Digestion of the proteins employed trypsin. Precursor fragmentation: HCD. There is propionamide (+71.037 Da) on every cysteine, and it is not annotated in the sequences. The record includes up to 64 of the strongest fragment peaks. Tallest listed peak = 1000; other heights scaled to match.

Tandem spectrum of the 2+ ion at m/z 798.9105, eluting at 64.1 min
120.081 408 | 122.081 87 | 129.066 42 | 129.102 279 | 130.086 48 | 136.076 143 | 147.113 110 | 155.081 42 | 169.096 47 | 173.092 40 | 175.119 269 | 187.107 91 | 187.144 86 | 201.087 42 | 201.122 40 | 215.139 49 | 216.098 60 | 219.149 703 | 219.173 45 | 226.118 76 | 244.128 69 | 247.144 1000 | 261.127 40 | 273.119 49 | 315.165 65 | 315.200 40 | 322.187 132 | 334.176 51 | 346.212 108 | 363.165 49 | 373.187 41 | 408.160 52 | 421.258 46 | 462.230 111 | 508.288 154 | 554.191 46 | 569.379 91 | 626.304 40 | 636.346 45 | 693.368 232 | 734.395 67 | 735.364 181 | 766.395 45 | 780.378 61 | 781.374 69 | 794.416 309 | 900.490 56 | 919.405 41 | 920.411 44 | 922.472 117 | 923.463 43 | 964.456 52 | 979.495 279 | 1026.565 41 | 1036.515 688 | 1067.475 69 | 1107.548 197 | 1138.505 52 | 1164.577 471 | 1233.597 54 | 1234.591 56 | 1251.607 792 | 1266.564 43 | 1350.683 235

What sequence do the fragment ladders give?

Precursor at m/z 798.9105 and 2+, hence neutral mass 1595.806 Da.

The y-ion series, read from the C-terminus, with a start of 19.018 (water plus a proton):
y1 175.119: +156.101 = R
y2 322.187: +147.068 = F
y3 421.258: +99.071 = V
y4 508.288: +87.030 = S
y5 636.346: +128.058 = Q
y6 693.368: +57.022 = G
y7 794.416: +101.048 = T
y8 922.472: +128.056 = Q
y9 979.495: +57.023 = G
y10 1036.515: +57.020 = G
y11 1107.548: +71.033 = A
y12 1164.577: +57.029 = G
y13 1251.607: +87.030 = S
y14 1350.683: +99.076 = V
Delta (MH+ - last y): 246.13 = possibly F + V

Take a proton (1.007) as the start and read the b series from the N-terminus:
b2 247.144: +246.137 = possibly F + V
b3 346.212: +99.068 = V

Partial sequence: {246.137}VSGAGGQTGQSVFR.

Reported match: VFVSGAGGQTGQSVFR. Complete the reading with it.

Gap 246.137 -> VF (246.137)
Whole peptide: calculated 1595.806 Da, measured 1595.806.

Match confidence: very strong
Annotation: 120.081 (imm. F), 129.066 (GA internal), 169.096 (VS-H2O internal), 175.119 (y1), 187.107 (VS internal), 216.098 (QS internal), 219.149 (a2), 226.118 (VSG-H2O internal), 244.128 (VSG internal), 247.144 (b2), 273.119 (GQS internal), 315.165 (QSV internal), 322.187 (y2), 334.176 (FVS internal), 346.212 (b3), 421.258 (y3), 462.230 (QSVF internal), 508.288 (y4), 626.304 (y13++), 636.346 (y5), 693.368 (y6), 794.416 (y7), 922.472 (y8), 979.495 (y9), 1036.515 (y10), 1107.548 (y11), 1164.577 (y12), 1233.597 (y13-H2O), 1234.591 (y13-H2O 13C), 1251.607 (y13), 1350.683 (y14)